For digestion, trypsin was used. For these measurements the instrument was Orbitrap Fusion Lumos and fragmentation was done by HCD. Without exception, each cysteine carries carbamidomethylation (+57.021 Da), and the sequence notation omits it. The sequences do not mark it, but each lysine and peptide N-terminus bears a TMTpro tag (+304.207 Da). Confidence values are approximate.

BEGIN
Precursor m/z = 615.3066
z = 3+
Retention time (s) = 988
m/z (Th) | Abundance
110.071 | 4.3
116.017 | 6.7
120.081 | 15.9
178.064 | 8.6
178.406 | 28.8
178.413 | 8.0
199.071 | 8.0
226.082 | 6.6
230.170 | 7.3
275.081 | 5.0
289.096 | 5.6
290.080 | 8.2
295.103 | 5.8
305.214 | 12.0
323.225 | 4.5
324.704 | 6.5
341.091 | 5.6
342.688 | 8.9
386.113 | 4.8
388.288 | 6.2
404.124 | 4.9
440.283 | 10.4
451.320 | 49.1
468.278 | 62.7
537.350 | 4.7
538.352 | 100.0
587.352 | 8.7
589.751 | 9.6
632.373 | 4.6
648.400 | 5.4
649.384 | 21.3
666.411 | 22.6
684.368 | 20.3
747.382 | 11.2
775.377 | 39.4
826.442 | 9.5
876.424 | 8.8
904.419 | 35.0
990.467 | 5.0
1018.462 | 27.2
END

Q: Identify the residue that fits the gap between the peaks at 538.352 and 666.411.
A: gap=128.059; residue=glutamine (Q); residue mass=128.059

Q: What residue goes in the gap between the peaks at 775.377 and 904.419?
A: That is a gap of 129.042, so it matches glutamate (E) (residue mass 129.043).

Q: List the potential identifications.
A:
- YFCENCQSK 99%

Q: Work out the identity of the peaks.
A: 538.352 -> y2 | 468.278 -> b1 | 451.320 -> y1 | 775.377 -> b3 | 904.419 -> b4 | 1018.462 -> b5 | 666.411 -> y3 | 649.384 -> y3-17 | 120.081 -> immonium F | 305.214 -> tag ion | 747.382 -> a3 | 440.283 -> a1 | 826.442 -> y4 | 876.424 -> a4 | 587.352 -> a2 | 290.080 -> int(CE) | 324.704 -> y3-18(2+) | 289.096 -> int(CQ) | 648.400 -> y3-18 | 275.081 -> int(NC) | 990.467 -> a5 | 404.124 -> int(CEN) | 386.113 -> int(CEN-18)

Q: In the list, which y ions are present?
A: y1, y2, y3 and y4.